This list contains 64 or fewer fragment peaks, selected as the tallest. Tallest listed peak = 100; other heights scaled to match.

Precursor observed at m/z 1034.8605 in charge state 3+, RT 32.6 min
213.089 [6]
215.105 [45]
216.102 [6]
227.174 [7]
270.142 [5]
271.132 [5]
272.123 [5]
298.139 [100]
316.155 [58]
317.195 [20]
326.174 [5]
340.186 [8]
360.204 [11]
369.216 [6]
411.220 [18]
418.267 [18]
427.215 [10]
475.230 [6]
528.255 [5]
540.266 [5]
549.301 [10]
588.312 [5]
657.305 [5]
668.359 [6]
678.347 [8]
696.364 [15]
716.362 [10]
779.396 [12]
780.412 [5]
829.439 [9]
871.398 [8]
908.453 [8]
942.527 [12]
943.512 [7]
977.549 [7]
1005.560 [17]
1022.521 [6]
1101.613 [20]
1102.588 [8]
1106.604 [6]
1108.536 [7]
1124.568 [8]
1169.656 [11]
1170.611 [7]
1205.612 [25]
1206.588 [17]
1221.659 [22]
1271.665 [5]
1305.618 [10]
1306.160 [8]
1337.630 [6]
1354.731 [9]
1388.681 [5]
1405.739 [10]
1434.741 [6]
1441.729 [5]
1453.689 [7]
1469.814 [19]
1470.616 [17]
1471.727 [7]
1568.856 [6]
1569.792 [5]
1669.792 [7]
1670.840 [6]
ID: DVTLPLEAERPLVTDM(ox)TPSLETEMTLGK - 90%
Modifications: oxidation on M16; Formula: C133H224N32O48S2; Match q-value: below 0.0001; Protein's organism: Mus musculus
Peak assignments: b2 at 215.105 | b3-H2O at 298.139 | b3 at 316.155 | int(PLE) at 340.186 | b4-H2O at 411.220 | y4 at 418.267 | int(PLEAE) at 540.266 | y5 at 549.301 | y6 at 678.347 | y7 at 779.396 | y8 at 908.453 | b10-H2O at 1106.604 | y10 at 1108.536 | y11 at 1205.612 | b11 at 1221.659 | b26-NH3++ at 1441.729 | y13 at 1453.689 | y15 at 1669.792

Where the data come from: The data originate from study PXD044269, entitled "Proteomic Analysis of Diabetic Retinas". Organism(s): Mus musculus. Experimental condition: strain: C57BL/6J; material: retina; extract: global proteome (no glycan enrichment). Protein cleavage by trypsin. The instrument was LTQ Orbitrap Velos.